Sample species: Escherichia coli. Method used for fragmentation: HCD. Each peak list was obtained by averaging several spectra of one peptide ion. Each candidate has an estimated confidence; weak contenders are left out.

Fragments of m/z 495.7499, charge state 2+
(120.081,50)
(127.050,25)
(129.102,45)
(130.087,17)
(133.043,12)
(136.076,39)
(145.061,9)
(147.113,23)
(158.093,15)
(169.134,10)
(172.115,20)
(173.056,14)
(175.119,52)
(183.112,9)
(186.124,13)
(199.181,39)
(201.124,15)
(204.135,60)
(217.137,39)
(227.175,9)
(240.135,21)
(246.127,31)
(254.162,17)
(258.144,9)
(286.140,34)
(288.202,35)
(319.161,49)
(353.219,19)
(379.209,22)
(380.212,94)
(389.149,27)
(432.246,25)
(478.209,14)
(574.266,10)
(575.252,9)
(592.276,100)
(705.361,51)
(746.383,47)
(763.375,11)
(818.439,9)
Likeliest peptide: GDLIC(+57.02)LDGK (confidence 0.99)
Modified residues: carbamidomethylation on C5; Chemical formula: C41H71N11O15S; Calculated monoisotopic mass: 989.4852 Da; Intensity explained: 45%; Cleavages seen: 7 of 8
Interpreted peaks:
(120.081,50) ?
(127.050,25) ?
(129.102,45) y1-18
(130.087,17) y1-17
(133.043,12) imm(C(cam))
(136.076,39) ?
(145.061,9) a2
(147.113,23) y1
(158.093,15) ?
(169.134,10) ?
(172.115,20) ?
(173.056,14) b2
(175.119,52) ?
(183.112,9) ?
(186.124,13) y2-18
(199.181,39) ?
(201.124,15) ?
(204.135,60) y2
(217.137,39) ?
(227.175,9) ?
(240.135,21) ?
(246.127,31) ?
(254.162,17) ?
(258.144,9) a3
(286.140,34) b3
(288.202,35) ?
(319.161,49) y3
(353.219,19) ?
(379.209,22) ?
(380.212,94) ?
(389.149,27) internal-C(+57.02)LD
(432.246,25) y4
(478.209,14) ?
(574.266,10) y5-18
(575.252,9) y5-17
(592.276,100) y5
(705.361,51) y6
(746.383,47) ?
(763.375,11) ?
(818.439,9) y7